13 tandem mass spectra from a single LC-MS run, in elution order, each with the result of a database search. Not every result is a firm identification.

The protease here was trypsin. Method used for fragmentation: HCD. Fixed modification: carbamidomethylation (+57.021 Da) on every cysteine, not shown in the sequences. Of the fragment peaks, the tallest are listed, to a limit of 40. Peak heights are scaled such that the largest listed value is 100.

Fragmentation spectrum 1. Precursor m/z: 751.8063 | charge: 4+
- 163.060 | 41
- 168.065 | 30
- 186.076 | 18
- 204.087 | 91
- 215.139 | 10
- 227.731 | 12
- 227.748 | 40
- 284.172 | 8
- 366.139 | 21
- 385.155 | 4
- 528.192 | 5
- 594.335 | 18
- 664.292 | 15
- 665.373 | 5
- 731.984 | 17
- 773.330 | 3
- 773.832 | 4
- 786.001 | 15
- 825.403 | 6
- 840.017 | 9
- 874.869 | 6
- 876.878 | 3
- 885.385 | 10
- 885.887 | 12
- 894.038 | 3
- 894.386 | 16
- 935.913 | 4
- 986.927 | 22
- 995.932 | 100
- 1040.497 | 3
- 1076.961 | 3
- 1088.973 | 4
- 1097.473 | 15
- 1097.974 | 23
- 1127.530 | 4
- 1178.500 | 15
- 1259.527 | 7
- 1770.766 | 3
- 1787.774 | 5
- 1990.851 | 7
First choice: EICSGN(HexNAc2Hex5)SSQCAPNVHK, very likely
Backbone bonds with an ion: 7 of 15; Order taken from the database: E1-I2, C3-N6, S8-Q9, P12-V14, H15-K16
Annotated peaks: {"Y1++": 995.93, "ox HexNAc": 204.09, "ox HexNAc-2H2O": 168.07, "Y2++ 13C": 1097.97, "ox HexHexNAc": 366.14, "ox HexNAc-H2O": 186.08, "y_5": 594.34, "Y2+++": 731.98, "Y0++": 894.39, "Y2++": 1097.47, "Y1+++": 664.29, "Y3+++": 786.00, "Y3++": 1178.50, "a_2": 215.14, "Y4+++": 840.02, "y_2": 284.17, "Y4++": 1259.53, "Y1": 1990.85, "y_7": 825.40, "y_6": 665.37, "ox Hex2HexNAc": 528.19, "Y0": 1787.77, "y_14++ 13C": 773.83, "b_3-H2O": 385.16, "y_10": 1127.53, "y_9": 1040.50, "y_14++": 773.33, "Y5+++": 894.04}

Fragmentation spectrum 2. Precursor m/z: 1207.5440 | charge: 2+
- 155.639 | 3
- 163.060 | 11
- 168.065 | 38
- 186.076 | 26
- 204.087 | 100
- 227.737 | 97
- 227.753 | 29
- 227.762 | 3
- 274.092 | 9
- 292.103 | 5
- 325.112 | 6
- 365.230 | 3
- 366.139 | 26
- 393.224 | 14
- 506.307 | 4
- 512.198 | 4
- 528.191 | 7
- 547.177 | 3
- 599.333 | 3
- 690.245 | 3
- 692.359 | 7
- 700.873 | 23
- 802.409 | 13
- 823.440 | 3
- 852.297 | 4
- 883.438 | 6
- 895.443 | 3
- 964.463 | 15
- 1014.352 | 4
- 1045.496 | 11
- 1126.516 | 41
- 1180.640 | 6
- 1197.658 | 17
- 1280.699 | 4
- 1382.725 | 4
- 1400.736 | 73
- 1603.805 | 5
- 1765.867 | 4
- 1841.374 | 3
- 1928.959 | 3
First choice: VGVHINTTQTK with an N-glycan of about 1216 Da, composition not settled, very likely
Annotated peaks: {"ox HexNAc": 204.09, "Y1": 1400.74, "ox HexNAc-2H2O": 168.07, "ox HexHexNAc": 366.14, "ox HexNAc-H2O": 186.08, "Y1++": 700.87, "Y0": 1197.66, "Y4++": 964.46, "b_4": 393.22, "Y2++": 802.41, "Y5++": 1045.50, "ox Hex2HexNAc": 528.19, "y_6": 692.36, "Y3++": 883.44, "Y2": 1603.81, "Y3": 1765.87, "b_5": 506.31, "a_4": 365.23, "Y0++": 599.33}

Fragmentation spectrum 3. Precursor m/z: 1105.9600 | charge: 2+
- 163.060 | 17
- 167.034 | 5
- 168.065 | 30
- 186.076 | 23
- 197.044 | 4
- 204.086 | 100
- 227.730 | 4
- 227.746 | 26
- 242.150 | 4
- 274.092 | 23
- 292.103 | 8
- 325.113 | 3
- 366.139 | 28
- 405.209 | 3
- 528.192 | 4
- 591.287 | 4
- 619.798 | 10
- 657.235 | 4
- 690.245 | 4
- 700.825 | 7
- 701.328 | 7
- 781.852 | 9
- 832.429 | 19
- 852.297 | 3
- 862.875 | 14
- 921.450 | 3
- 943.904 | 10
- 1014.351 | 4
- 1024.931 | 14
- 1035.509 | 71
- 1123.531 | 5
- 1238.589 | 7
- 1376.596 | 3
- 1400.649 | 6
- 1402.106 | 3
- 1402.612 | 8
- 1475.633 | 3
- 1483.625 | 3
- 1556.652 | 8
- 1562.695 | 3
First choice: LQWNGSK carrying about 1378 Da of N-glycan of unsettled composition, very likely
Annotated peaks: {"ox HexNAc": 204.09, "Y1": 1035.51, "ox HexNAc-2H2O": 168.07, "ox HexHexNAc": 366.14, "ox HexNAc-H2O": 186.08, "Y0": 832.43, "Y5++": 862.88, "Y2++": 619.80, "Y4++": 781.85, "y_6-H2O": 701.33, "Y2": 1238.59, "Y3++": 700.83, "Y3": 1400.65, "ox Hex2HexNAc": 528.19, "b_2": 242.15, "y_5": 591.29, "y_4": 405.21, "Y4": 1562.70}

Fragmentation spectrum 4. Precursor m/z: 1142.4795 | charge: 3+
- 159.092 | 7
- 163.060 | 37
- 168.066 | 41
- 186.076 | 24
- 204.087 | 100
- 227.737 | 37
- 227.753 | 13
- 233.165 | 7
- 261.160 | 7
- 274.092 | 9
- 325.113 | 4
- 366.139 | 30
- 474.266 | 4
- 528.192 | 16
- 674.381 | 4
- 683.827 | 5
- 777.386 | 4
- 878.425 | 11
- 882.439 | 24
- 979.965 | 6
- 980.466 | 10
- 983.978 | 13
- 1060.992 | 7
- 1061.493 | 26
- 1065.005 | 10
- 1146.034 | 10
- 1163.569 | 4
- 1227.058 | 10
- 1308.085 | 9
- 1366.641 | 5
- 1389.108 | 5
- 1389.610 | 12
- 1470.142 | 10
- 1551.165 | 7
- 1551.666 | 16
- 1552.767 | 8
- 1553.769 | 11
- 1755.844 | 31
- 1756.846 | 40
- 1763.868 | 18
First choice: FLEPYNDSIQAQK, glycosylated (about 1873 Da of glycan, composition uncertain), very likely
Annotated peaks: {"ox HexNAc": 204.09, "ox HexNAc-2H2O": 168.07, "Y1 13C": 1756.85, "Y1": 1755.84, "ox HexHexNAc": 366.14, "b_9-H2O": 1061.49, "ox HexNAc-H2O": 186.08, "ox Hex2HexNAc": 528.19, "b_12-NH3": 1389.61, "Y1++": 878.43, "Y0 13C": 1553.77, "Y2++ 13C": 980.47, "ox NeuAc-H2O": 274.09, "Y0": 1552.77, "Y3++": 1060.99, "a_2": 233.17, "b_2": 261.16, "Y2++": 979.97, "y_10": 1163.57, "y_4": 474.27, "y_6": 674.38}

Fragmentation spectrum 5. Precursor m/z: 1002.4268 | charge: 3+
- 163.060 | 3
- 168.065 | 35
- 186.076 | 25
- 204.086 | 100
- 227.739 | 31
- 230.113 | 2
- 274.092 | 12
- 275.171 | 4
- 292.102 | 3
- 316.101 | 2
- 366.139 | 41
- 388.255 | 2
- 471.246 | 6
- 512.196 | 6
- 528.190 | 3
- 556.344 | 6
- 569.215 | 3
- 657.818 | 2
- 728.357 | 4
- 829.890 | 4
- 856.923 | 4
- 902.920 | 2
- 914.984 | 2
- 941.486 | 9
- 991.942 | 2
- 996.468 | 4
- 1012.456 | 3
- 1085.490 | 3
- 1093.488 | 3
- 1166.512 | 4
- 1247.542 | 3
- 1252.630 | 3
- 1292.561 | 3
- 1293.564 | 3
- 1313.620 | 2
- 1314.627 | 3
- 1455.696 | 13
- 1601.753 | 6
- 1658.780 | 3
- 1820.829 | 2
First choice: unassigned

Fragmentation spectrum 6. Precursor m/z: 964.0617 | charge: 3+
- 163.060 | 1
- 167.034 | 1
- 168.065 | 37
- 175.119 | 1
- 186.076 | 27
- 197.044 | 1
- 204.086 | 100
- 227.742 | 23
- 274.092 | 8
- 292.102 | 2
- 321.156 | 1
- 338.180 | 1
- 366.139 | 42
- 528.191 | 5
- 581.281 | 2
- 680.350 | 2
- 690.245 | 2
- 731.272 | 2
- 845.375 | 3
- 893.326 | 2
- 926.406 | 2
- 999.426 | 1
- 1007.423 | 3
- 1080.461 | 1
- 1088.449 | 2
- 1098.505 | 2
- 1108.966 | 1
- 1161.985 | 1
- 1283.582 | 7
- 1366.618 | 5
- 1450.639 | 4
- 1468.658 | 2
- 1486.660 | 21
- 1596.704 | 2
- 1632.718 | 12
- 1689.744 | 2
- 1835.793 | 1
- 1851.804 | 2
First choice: NATGMEVGWYR with an N-glycan of about 1607 Da, composition not settled, very likely
Annotated peaks: {"ox HexNAc": 204.09, "ox HexHexNAc": 366.14, "ox HexNAc-2H2O": 168.07, "ox HexNAc-H2O": 186.08, "Y1": 1486.66, "Y1+Fuc": 1632.72, "Y0": 1283.58, "ox Hex2HexNAc": 528.19, "Y4++": 1007.42, "Y2++": 845.38, "Y2": 1689.74, "y_5": 680.35, "y_9": 1098.51, "Y3++": 926.41, "Y3": 1851.80, "y_4": 581.28, "Y5++": 1088.45, "y_1": 175.12, "Y2+Fuc": 1835.79, "y_2-NH3": 321.16, "y_2": 338.18}

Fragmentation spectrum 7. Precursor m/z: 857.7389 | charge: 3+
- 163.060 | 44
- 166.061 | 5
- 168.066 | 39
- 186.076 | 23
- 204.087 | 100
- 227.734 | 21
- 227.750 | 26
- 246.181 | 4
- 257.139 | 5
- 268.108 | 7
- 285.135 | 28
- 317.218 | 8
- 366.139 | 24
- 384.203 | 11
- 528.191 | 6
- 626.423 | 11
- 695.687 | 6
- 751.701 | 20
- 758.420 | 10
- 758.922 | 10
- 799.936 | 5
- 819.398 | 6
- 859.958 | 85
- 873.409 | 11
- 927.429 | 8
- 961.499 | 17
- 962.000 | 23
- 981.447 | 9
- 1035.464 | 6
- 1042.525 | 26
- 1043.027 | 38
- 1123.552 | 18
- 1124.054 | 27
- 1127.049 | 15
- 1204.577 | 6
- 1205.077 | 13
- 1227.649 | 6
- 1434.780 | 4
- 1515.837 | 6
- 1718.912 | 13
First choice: FHVNYTQPLVAVK, glycosylated (about 1054 Da of glycan, composition uncertain), taking the precursor as the M+1 isotope peak, very likely
Annotated peaks: {"ox HexNAc": 204.09, "Y1++": 859.96, "ox HexNAc-2H2O": 168.07, "Y3++ 13C": 1043.03, "b_2": 285.14, "Y4++ 13C": 1124.05, "Y3++": 1042.53, "ox HexHexNAc": 366.14, "ox HexNAc-H2O": 186.08, "Y2++ 13C": 962.00, "Y4++": 1123.55, "Y2++": 961.50, "Y1": 1718.91, "Y5++ 13C": 1205.08, "b_3": 384.20, "y_6": 626.42, "Y0++ 13C": 758.92, "Y0++": 758.42, "y_3": 317.22, "Y5++": 1204.58, "ox Hex2HexNAc": 528.19, "Y0": 1515.84, "a_2": 257.14, "y_2": 246.18}

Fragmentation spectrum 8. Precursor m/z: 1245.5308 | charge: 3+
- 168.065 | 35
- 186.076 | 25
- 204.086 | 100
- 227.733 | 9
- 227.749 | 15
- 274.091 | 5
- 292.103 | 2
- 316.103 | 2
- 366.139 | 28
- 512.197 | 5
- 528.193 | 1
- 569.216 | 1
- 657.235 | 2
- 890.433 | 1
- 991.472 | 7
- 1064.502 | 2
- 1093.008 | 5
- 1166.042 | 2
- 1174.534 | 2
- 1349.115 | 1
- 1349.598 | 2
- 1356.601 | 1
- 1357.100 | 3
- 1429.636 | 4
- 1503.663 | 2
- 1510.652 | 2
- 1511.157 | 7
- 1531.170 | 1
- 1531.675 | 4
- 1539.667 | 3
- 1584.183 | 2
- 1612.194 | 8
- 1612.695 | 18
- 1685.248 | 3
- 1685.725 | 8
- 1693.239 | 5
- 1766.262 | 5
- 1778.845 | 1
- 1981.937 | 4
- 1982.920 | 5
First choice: not identified

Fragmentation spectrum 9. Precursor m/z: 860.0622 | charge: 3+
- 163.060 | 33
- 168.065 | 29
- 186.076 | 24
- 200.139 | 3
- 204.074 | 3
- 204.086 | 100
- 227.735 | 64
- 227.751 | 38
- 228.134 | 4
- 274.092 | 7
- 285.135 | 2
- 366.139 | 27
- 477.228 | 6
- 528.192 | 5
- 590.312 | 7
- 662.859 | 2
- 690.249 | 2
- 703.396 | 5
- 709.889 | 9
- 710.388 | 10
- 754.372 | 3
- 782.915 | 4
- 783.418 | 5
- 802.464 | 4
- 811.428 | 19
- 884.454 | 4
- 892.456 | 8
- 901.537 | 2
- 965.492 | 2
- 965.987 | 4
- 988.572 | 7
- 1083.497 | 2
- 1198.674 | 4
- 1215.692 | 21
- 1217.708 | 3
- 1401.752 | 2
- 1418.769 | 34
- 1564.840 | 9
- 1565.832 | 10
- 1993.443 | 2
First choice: N(HexNAc2Hex5Fuc1)LSVVILGASDK, very likely
Backbone bonds with an ion: 6 of 11; Order taken from the database: N1-L2, G8-K12
Annotated peaks: {"ox HexNAc": 204.09, "Y1": 1418.77, "ox HexNAc-2H2O": 168.07, "ox HexHexNAc": 366.14, "ox HexNAc-H2O": 186.08, "Y0": 1215.69, "Y2++": 811.43, "Y1++ 13C": 710.39, "Y1+Fuc 13C": 1565.83, "Y1++": 709.89, "Y1+Fuc": 1564.84, "Y3++": 892.46, "y_6": 590.31, "y_10": 988.57, "y_5": 477.23, "y_7": 703.40, "Y1+Fuc++ 13C": 783.42, "ox Hex2HexNAc": 528.19, "y_8": 802.46, "Y2+Fuc++": 884.45, "Y1+Fuc++": 782.92, "b_2": 228.13, "a_2": 200.14, "y_9": 901.54}

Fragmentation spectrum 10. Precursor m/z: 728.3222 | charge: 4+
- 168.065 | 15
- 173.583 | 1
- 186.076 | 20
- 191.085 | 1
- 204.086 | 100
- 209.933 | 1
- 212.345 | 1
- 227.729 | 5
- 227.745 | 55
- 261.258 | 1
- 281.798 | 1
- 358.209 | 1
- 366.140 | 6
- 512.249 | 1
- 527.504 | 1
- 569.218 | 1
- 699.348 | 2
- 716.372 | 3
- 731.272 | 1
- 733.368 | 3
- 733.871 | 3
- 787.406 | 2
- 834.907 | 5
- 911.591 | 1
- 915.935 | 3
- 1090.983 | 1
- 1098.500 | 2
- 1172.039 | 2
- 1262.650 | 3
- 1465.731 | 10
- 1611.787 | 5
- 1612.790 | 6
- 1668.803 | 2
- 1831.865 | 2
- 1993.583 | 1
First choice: IN(HexNAc5Hex3Fuc1)FTAPFNPNK, very likely
Backbone bonds with an ion: 3 of 10; Order taken from the database: I1-T4, P6-N8, P9-K11
Annotated peaks: {"ox HexNAc": 204.09, "ox HexNAc-H2O": 186.08, "ox HexNAc-2H2O": 168.07, "Y1": 1465.73, "ox HexHexNAc": 366.14, "Y1+Fuc 13C": 1612.79, "Y2++": 834.91, "Y1+Fuc": 1611.79, "y_6": 716.37, "Y1++ 13C": 733.87, "Y0": 1262.65, "Y3++": 915.94, "Y1++": 733.37, "y_7": 787.41, "y_6-NH3": 699.35, "Y2": 1668.80, "y_3": 358.21}

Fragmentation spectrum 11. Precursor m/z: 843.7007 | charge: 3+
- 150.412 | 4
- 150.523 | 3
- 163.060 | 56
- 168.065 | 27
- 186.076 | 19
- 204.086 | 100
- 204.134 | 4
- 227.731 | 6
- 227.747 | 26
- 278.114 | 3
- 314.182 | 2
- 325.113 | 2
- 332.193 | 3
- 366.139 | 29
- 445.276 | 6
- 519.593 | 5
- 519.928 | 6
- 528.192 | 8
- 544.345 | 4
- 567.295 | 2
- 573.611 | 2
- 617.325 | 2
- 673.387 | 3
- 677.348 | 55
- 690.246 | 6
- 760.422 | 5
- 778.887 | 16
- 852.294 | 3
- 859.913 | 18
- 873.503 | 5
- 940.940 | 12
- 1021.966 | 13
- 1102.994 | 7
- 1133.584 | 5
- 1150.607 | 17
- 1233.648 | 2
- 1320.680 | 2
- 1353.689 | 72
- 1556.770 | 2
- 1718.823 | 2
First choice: YN(HexNAc2Hex6)LSEVLQGK, very likely
Backbone bonds with an ion: 7 of 9; Order taken from the database: Y1-N2, G9-K10
Annotated peaks: {"ox HexNAc": 204.09, "Y1": 1353.69, "Y1++": 677.35, "ox HexHexNAc": 366.14, "ox HexNAc-2H2O": 168.07, "ox HexNAc-H2O": 186.08, "Y3++": 859.91, "Y0": 1150.61, "Y2++": 778.89, "Y5++": 1021.97, "Y4++": 940.94, "ox Hex2HexNAc": 528.19, "Y2+++ 13C": 519.93, "y_4": 445.28, "y_7": 760.42, "Y2+++": 519.59, "y_8": 873.50, "y_5": 544.35, "y_2": 204.13, "y_6": 673.39, "y_3": 332.19, "b_2": 278.11, "Y3": 1718.82, "Y2": 1556.77, "Y3+++": 573.61, "y_3-H2O": 314.18}

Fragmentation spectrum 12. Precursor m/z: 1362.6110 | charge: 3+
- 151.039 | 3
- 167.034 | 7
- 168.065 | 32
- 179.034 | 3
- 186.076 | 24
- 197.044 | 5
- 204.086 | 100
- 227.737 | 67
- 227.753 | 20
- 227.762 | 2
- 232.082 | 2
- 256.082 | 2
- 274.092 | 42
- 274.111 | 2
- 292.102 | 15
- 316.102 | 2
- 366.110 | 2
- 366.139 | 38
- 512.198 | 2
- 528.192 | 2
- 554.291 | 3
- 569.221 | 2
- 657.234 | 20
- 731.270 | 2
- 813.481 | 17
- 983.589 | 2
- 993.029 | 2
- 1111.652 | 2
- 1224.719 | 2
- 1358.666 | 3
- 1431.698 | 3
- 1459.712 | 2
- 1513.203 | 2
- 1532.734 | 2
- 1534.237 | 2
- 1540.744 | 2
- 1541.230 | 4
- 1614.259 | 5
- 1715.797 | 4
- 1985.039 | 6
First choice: none found

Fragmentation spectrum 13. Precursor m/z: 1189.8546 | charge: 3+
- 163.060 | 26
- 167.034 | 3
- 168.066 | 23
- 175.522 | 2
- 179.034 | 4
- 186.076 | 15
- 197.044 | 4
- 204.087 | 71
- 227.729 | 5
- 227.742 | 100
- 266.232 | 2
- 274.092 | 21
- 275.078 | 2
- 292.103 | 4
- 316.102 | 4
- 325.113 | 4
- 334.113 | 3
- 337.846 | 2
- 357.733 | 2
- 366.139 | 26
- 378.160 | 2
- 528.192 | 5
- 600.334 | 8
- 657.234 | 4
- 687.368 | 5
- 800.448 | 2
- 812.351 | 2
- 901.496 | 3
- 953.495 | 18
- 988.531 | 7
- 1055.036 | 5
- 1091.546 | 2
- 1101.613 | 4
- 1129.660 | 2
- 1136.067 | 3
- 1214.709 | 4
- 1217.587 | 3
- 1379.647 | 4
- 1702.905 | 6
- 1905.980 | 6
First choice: NCTLLLSTLSPELGGK plus an N-glycan near 1865 Da; its composition is open, very likely
Annotated peaks: {"ox HexNAc": 204.09, "ox HexHexNAc": 366.14, "ox HexNAc-2H2O": 168.07, "Y1++": 953.50, "ox HexNAc-H2O": 186.08, "y_6": 600.33, "y_10": 988.53, "Y1": 1905.98, "Y0": 1702.91, "y_7": 687.37, "Y2++": 1055.04, "ox Hex2HexNAc": 528.19, "y_11": 1101.61, "y_12": 1214.71, "Y3++": 1136.07, "y_9": 901.50, "y_8": 800.45, "b_2": 275.08}